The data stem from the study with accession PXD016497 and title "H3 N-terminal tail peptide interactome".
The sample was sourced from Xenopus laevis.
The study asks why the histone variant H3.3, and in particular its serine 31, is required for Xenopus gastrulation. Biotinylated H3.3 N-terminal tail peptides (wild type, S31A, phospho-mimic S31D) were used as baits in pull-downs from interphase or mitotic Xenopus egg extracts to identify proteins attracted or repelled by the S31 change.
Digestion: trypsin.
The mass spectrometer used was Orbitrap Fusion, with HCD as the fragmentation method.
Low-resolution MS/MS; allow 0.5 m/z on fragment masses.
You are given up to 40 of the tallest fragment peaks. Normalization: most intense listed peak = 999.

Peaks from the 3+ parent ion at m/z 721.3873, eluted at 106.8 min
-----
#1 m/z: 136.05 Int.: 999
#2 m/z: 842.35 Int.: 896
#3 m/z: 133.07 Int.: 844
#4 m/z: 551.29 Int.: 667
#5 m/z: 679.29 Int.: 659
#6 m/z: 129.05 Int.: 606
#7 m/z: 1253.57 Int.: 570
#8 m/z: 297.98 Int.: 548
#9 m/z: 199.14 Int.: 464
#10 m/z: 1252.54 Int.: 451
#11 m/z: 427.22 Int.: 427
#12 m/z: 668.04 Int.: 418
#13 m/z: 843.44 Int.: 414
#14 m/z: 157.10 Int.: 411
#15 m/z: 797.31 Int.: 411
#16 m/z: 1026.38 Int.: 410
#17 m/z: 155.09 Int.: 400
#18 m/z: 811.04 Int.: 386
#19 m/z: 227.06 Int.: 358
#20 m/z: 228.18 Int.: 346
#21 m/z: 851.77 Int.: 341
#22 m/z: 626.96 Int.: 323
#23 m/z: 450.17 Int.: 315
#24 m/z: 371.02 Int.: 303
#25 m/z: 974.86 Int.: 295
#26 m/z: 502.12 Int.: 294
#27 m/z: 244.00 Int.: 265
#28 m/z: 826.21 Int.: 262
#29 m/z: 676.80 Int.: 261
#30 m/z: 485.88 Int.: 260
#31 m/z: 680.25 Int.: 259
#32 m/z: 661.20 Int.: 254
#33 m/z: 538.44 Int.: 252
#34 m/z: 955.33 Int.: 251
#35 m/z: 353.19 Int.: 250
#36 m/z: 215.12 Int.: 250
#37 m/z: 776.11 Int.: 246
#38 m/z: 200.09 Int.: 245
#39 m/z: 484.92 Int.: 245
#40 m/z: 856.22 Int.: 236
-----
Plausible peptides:
#1 ALLELQLEPEALYQTFQR: 99%
Mods: none | Precursor error: -0.9 ppm | From protein: Elongation factor 2 (eef2.1.L, Q7ZXP8) | Organism: Xenopus laevis | Precursor neutral mass: 2161.140 Da | Residues whose order the peaks leave open: A1-E4, L5-E8, P9-E10, F16-R18
Ion assignments: immonium Y (136.05), a2 (157.10), b4 (427.22), y3 (450.17), y4 (551.29), y10++ (626.96), y5-H2O or b12++ (661.20), y5 (679.29), y5 13C (680.25), y6 (842.35), y6 13C (843.44), y7 (955.33), y8 (1026.38), y10 (1252.54)